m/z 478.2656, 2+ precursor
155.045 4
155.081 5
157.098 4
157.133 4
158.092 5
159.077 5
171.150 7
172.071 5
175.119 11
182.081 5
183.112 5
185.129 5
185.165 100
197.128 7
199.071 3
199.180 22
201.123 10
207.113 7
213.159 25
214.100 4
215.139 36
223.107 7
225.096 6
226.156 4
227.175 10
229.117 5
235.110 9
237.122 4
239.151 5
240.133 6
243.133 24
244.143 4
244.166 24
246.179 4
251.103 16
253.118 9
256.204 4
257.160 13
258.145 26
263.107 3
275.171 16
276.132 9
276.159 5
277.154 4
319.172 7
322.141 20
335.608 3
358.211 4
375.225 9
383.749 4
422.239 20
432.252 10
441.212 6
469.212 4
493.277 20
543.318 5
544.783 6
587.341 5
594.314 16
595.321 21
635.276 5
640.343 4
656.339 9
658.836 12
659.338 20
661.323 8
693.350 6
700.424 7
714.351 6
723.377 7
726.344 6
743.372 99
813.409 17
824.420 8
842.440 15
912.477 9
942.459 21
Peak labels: 185.165 (a(2)); 213.159 (b(2)); 257.160 (y(2)-H2O); 258.145 (y(2)-NH3); 275.171 (y(2)); 322.141 (int SYA); 422.239 (y(3)); 493.277 (y(4)); 656.339 (y(5)); 726.344 (y(6)-NH3); 743.372 (y(6)); 842.440 (y(7))
Candidate sequences:
  IVSYAFQK, 0.99
Modified residues: none; Molecular formula: C46H70N10O12; Precursor error: -0.9 ppm; Explained intensity: 40%; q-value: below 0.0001; Protein match: sulfiredoxin (aq_499, O66789); Protein positions: 221-228; Neutral mass: 954.517 Da; Order not fixed by the main ion series: Q7-K8

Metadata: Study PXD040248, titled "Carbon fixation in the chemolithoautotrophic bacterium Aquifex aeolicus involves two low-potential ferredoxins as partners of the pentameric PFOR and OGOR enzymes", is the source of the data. The specimen is from Aquifex aeolicus. Conditions of this sample: strain: VF5; material: cells; medium: SME mineral medium with thiosulfate under H2/CO2; time: late exponential phase; extract: total protein extract (5% SDS), S-Trap digestion. For digestion, trypsin was used. MS2 spectra: HCD, acquired on Q Exactive.